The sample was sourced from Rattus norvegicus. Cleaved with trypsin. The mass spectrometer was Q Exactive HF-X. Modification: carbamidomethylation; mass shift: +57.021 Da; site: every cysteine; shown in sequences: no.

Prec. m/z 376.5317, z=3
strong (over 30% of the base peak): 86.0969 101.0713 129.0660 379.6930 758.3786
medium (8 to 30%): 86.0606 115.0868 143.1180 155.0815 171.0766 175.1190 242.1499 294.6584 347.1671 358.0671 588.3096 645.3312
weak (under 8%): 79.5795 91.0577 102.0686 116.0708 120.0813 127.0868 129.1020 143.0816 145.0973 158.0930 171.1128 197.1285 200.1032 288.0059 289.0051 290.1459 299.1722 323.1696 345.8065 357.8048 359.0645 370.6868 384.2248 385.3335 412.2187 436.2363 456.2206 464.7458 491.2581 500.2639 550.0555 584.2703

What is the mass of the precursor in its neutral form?
The value is 1126.573 Da, the product of (m/z − 1.00728) and 3.

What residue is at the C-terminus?
Arginine [R].

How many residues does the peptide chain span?
It has 11 residues.

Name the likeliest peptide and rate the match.
QAPTAALGQDR (fairly high, 95%)

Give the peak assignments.
immonium L/I	86.0969
a1	101.0713
y1-NH3	158.0930
y1	175.1190
b2	200.1032
internal ALG	242.1499
y2	290.1459
y5^2	294.6584
internal LGQ	299.1722
y9^2	464.7458
y10-H2O^2	491.2581
y10^2	500.2639
y5	588.3096

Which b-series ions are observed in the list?
b2.